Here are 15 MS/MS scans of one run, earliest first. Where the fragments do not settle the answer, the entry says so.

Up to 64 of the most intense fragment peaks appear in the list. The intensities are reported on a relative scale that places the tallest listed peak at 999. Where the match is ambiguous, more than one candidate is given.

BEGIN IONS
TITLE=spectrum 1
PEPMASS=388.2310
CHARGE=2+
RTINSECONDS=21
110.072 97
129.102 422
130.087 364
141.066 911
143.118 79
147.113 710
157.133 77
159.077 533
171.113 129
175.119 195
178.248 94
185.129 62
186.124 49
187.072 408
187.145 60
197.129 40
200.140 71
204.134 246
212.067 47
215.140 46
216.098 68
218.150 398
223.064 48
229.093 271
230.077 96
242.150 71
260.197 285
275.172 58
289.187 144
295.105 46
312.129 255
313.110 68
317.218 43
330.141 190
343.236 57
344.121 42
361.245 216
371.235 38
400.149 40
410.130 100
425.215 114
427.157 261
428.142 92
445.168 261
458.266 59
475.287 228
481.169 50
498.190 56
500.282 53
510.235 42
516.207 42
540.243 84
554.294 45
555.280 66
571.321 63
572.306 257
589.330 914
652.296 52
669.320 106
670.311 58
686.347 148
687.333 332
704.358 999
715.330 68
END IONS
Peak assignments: nothing assigned
Sequence: no peptide assigned
Some peaks fit a peptide that may have been co-isolated: ADNNTIK, charge 2, m/z 388.20; its peaks: 147.113 is y1, 187.072 is b2, 260.197 is y2, 361.245 is y3, 475.287 is y4, 516.207 is b5, 589.330 is y5, 704.358 is y6

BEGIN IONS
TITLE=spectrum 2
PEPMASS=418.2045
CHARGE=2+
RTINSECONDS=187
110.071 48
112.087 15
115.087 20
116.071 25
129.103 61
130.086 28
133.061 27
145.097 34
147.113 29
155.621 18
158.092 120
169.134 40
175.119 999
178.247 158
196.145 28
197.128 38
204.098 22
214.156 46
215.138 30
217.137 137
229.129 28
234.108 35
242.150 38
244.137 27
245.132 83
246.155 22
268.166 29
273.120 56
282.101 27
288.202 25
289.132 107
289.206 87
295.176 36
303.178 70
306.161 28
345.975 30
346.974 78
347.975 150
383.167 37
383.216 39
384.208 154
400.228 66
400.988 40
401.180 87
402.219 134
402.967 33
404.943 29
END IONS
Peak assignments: nothing assigned
Sequence: no reliable match

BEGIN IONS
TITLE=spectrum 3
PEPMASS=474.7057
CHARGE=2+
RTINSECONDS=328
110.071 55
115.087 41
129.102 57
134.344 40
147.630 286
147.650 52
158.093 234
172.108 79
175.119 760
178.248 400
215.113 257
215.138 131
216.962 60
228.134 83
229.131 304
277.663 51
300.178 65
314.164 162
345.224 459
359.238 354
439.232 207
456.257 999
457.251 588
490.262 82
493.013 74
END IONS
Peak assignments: nothing assigned
Sequence: not identified

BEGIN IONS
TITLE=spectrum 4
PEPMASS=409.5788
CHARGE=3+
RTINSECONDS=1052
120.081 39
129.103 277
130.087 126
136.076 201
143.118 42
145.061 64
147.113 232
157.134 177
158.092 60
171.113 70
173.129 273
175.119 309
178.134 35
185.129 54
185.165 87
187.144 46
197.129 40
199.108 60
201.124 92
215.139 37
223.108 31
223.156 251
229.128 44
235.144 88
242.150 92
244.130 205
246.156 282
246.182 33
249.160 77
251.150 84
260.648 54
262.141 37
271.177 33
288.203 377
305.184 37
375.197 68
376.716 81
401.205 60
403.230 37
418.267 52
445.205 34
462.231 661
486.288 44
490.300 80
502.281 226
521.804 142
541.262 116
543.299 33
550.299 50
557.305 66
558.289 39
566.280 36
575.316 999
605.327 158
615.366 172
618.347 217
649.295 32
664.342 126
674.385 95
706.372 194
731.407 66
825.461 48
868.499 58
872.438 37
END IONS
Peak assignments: 147.113 is y1, 486.288 is y10++, 521.804 is y11++, 185.129 is b2, 129.103 is y1-H2O, 130.087 is y1-NH3, 201.124 is y2-NH3, 157.134 is a2
Sequence: ALAATRPALSGAK 55%
Further peaks fit a co-eluting peptide: SGVLSEAR, charge 2, m/z 409.72; its peaks: 145.061 is b2, 175.119 is y1, 244.130 is b3, 246.156 is y2, 375.197 is y3, 462.231 is y4, 575.316 is y5, 674.385 is y6, 731.407 is y7

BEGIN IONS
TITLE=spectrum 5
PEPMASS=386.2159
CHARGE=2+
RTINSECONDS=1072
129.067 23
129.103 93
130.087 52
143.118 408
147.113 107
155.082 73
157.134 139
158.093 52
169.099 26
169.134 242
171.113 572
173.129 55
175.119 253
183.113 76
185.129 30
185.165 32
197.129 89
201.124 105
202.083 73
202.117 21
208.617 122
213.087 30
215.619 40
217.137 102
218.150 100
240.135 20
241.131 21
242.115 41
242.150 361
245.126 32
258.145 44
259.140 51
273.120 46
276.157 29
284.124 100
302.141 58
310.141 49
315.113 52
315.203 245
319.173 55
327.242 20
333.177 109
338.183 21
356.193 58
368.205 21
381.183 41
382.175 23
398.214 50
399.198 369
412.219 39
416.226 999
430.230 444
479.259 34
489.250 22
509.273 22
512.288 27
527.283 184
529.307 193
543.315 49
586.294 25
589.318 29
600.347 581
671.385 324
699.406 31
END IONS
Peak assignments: 147.113 is y1, 276.157 is y2, 333.177 is y3, 430.230 is y4, 215.619 is y4++, 543.315 is y5, 129.103 is y1-H2O, 130.087 is y1-NH3, 258.145 is y2-H2O, 412.219 is y4-H2O, 201.124 is a2
Sequence: EVLPGEK 90%
Bonds covered: 5 of 6
Further peaks fit a co-eluting peptide: VAALPGSR, charge 2, m/z 385.73; its peaks: 171.113 is b2, 175.119 is y1, 242.150 is b3, 319.173 is y3, 416.226 is y4, 529.307 is y5, 600.347 is y6, 671.385 is y7

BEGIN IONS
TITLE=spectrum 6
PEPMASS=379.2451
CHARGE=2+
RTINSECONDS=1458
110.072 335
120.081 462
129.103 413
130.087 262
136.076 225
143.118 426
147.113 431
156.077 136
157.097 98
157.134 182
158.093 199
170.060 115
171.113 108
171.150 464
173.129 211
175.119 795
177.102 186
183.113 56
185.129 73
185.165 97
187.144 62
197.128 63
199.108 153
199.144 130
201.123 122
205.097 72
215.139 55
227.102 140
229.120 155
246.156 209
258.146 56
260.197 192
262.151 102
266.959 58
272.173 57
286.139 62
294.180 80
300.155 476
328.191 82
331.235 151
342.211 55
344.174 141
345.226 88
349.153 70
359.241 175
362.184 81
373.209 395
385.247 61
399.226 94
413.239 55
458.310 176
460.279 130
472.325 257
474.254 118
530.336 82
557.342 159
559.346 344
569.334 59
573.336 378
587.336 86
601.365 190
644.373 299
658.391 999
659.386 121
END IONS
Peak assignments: 147.113 is y1, 260.197 is y2, 331.235 is y3, 460.279 is y4, 559.346 is y5, 199.144 is b2, 129.103 is y1-H2O, 130.087 is y1-NH3, 171.150 is a2
Sequence: VVVEALK 80%
Further peaks fit a co-eluting peptide: LADIVAR, charge 2, m/z 379.23; its peaks: 175.119 is y1, 185.129 is b2, 246.156 is y2, 300.155 is b3, 345.226 is y3, 413.239 is b4, 458.310 is y4, 573.336 is y5, 644.373 is y6

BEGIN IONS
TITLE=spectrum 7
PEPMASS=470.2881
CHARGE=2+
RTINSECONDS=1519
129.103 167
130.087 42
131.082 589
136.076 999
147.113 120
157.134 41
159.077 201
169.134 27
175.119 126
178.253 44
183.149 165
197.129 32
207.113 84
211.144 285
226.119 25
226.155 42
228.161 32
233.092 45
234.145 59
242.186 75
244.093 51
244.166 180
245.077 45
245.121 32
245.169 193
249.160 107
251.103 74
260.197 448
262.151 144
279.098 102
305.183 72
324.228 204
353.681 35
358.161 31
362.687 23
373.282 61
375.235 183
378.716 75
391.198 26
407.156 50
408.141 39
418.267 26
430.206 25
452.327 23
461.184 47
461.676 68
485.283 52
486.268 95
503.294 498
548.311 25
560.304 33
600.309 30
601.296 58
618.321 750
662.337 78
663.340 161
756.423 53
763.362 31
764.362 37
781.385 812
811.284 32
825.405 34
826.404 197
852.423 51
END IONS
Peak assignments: nothing assigned
Sequence: not identified
Some peaks fit a peptide that may have been co-isolated: SAYDQLSR, charge 2, m/z 470.23; its peaks: 159.077 is b2, 175.119 is y1, 262.151 is y2, 375.235 is y3, 503.294 is y4, 618.321 is y5, 781.385 is y6, 852.423 is y7

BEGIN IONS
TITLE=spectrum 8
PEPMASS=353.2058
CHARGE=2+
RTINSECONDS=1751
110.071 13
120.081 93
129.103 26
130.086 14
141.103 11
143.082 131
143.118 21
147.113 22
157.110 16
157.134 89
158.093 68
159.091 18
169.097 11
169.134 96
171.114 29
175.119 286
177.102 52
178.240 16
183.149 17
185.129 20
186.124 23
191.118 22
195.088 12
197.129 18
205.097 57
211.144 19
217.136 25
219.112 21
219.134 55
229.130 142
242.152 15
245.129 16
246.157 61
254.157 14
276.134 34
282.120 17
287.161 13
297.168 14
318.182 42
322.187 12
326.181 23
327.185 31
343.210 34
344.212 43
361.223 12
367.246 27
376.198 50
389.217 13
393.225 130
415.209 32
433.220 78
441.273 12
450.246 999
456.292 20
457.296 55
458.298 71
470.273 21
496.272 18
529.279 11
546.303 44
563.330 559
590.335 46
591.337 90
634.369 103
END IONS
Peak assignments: 175.119 is y1, 246.157 is y2, 393.225 is y3, 450.246 is y4, 563.330 is y5, 634.369 is y6, 143.082 is b2, 157.110 is y1-H2O, 158.093 is y1-NH3, 229.130 is y2-NH3, 376.198 is y3-NH3, 433.220 is y4-NH3, 546.303 is y5-NH3, 143.118 is int. LG-CO, 157.134 is int. AL-CO, 171.114 is int. LG, 177.102 is int. GF-CO, 185.129 is int. AL, 191.118 is int. FA-CO, 205.097 is int. GF, 219.112 is int. FA, 242.152 is int. ALG, 276.134 is int. GFA, 318.182 is int. LGF, 389.217 is int. ALGF, 120.081 is Imm-F
Sequence: AALGFAR 95%
Bonds covered: 6 of 6

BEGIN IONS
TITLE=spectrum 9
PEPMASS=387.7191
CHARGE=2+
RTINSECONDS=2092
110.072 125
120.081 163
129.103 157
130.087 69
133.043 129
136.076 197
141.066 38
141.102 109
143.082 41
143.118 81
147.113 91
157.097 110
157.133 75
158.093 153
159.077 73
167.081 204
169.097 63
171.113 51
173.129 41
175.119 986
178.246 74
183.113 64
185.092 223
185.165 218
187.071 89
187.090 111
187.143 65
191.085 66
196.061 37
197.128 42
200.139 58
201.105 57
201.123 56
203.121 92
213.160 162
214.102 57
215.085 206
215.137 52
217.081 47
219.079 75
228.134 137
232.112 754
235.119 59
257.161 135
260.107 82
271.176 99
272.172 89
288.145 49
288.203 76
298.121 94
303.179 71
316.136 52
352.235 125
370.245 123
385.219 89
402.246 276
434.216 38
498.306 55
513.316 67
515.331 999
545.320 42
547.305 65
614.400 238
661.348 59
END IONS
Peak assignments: 175.119 is y1, 303.179 is y3, 434.216 is y4, 547.305 is y5, 661.348 is y6, 228.134 is b2, 158.093 is y1-NH3, 200.139 is a2
Sequence: LNLMAGR 50%; or LNGLAMR 30%
The evidence is split between these peptides.

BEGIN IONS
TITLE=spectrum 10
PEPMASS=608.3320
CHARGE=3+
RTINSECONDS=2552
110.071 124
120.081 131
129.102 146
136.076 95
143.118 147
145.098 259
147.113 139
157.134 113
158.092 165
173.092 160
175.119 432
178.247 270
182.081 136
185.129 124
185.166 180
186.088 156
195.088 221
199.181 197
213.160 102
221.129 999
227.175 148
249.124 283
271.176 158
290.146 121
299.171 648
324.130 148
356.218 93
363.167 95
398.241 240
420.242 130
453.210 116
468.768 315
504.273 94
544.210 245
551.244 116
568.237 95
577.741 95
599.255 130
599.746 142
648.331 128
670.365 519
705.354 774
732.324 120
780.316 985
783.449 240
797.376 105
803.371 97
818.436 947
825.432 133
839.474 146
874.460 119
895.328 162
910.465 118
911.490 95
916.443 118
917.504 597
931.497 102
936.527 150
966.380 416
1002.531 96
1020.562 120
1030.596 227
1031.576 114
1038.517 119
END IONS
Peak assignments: nothing assigned
Sequence: no confident match

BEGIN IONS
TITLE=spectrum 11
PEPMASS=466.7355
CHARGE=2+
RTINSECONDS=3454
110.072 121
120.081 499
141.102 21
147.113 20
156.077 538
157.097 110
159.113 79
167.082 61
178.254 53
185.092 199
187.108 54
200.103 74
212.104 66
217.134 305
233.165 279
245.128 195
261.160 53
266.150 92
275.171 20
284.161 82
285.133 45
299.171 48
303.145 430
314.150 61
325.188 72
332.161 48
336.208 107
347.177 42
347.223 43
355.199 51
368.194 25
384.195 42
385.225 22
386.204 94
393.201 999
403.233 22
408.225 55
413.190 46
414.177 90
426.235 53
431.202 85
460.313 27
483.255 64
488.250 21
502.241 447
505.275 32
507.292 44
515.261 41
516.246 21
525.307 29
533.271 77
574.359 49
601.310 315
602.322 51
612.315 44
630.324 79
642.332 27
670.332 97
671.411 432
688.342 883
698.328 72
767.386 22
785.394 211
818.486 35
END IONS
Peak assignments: nothing assigned
Sequence: no reliable match

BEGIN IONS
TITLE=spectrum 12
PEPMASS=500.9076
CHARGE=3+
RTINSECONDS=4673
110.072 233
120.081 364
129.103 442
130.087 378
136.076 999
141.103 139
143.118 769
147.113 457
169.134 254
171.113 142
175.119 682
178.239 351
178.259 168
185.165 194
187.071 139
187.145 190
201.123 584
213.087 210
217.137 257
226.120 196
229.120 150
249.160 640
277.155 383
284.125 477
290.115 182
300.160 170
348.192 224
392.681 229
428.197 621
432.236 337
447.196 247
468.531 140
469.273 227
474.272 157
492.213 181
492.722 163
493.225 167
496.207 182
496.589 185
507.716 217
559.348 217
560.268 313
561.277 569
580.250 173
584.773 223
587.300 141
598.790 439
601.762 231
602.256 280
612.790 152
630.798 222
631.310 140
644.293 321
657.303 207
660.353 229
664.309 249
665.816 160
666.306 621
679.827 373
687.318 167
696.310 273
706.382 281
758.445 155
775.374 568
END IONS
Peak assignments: nothing assigned
Sequence: no peptide assigned

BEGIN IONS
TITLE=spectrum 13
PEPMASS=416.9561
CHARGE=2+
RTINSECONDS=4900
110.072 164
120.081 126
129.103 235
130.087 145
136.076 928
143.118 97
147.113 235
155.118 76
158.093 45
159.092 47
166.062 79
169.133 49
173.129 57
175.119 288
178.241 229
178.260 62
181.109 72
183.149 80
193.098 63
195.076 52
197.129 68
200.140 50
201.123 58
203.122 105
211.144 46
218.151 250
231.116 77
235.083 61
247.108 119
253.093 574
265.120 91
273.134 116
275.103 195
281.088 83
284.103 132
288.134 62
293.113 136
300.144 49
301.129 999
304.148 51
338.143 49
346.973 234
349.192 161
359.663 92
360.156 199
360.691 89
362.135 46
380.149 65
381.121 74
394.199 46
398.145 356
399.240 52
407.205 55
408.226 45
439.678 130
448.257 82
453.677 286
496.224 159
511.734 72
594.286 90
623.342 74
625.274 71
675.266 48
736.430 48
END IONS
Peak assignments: nothing assigned
Sequence: not identified

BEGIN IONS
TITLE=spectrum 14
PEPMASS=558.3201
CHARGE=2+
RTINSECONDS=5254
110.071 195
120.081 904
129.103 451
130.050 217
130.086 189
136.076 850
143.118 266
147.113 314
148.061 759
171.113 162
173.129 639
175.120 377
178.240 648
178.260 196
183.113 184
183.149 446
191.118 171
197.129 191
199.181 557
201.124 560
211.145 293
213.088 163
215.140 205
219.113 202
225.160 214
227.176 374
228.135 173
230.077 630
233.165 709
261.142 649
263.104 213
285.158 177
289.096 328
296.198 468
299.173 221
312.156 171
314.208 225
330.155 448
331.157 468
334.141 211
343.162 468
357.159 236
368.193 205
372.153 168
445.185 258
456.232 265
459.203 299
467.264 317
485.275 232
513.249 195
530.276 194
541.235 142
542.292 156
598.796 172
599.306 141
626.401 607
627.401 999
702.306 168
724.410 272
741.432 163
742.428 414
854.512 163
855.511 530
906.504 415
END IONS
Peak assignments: nothing assigned
Sequence: unknown

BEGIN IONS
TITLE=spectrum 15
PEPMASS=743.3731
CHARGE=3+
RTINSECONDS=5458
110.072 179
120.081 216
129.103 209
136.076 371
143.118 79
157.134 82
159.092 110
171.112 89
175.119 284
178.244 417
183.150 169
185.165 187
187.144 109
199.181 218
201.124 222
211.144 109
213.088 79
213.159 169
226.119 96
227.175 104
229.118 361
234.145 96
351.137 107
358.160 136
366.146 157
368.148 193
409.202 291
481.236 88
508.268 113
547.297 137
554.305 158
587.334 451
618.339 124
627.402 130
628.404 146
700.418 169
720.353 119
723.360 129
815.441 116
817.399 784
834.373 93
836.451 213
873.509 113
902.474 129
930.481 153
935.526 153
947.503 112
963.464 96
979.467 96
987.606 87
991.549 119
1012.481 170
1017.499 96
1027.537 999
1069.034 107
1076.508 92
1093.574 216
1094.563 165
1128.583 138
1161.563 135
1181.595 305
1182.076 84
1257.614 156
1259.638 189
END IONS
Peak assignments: nothing assigned
Sequence: no peptide assigned

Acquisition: The sample derives from Moorella thermoacetica ATCC 39073. Cleaved with trypsin. Mass spectrometer Orbitrap Fusion Lumos, fragmentation HCD.